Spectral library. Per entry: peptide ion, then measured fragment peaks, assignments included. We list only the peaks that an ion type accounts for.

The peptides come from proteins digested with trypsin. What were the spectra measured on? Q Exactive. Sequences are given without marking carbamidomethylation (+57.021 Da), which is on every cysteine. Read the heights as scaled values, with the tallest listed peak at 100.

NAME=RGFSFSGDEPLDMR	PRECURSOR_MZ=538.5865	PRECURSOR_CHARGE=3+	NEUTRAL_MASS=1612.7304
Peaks
306.160 | 100.0 <y2>
120.081 | 87.6 <immonium F>
631.323 | 63.1 <y5>
854.384 | 45.7 <b8>
175.120 | 34.8 <y1>
102.056 | 33.4 <immonium E>
567.306 | 18.7 <a5>
448.230 | 17.7 <b4>
595.298 | 13.6 <b5>
326.171 | 13.5 <PLD internal>
534.271 | 12.9 <y4>
421.187 | 12.6 <y3>
183.149 | 10.1 <PL-28 internal>
420.234 | 9.9 <a4>
205.097 | 8.8 <GF internal>
177.102 | 8.7 <GF-28 internal>
430.227 | 7.8 <b4-18>
260.088 | 7.8 <SGD internal>
201.124 | 7.1 <LD-28 internal>
145.061 | 6.6 <SG internal>
245.076 | 5.0 <DE internal>
211.144 | 4.9 <PL internal>
173.056 | 4.5 <GD internal>
333.203 | 4.3 <a3>
104.053 | 4.3 <immonium M>
112.088 | 3.9 <immonium R-17>
229.119 | 3.9 <LD internal>
739.349 | 3.8 <b7>
289.131 | 3.7 <y2-17>
127.050 | 3.4 <SG-18 internal>
217.081 | 3.2 <DE-28 internal>
Assignment confidence: 99%

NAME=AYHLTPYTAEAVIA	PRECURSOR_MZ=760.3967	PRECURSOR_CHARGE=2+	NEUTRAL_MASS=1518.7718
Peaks
586.300 | 100.0 <b5>
1000.485 | 79.2 <b9-18>
929.454 | 78.3 <b8-18>
947.469 | 77.2 <b8>
1018.498 | 69.8 <b9>
372.168 | 65.6 <b3>
1147.549 | 56.8 <b10>
110.072 | 38.6 <immonium H>
485.252 | 38.5 <b4>
102.055 | 38.0 <immonium E>
203.140 | 37.8 <y2>
201.087 | 37.7 <AE internal>
136.076 | 35.4 <immonium Y>
1218.592 | 29.0 <b11>
846.415 | 26.9 <b7>
173.092 | 23.9 <TA internal>
568.287 | 20.2 <b5-18>
185.165 | 16.7 <VI-28 internal>
344.160 | 16.3 <TPY-18 internal>
233.129 | 14.1 <PY-28 internal>
354.157 | 11.3 <b3-18>
352.198 | 11.1 <HLT internal>
261.124 | 11.1 <PY internal>
362.172 | 9.6 <TPY internal>
251.151 | 8.8 <HL internal>
302.136 | 8.2 <TAE internal>
562.251 | 6.0 <PYTAE internal>
633.288 | 5.7 <PYTAEA internal>
1200.553 | 5.5 <b11-18>
565.264 | 5.1 <b10-18^2>
145.098 | 4.9 <TA-28 internal>
207.112 | 4.7 <a2>
457.255 | 4.6 <a4>
433.212 | 4.4 <PYTA internal>
272.125 | 4.1 <AEA internal>
213.161 | 4.1 <VI internal>
Assignment confidence: 99%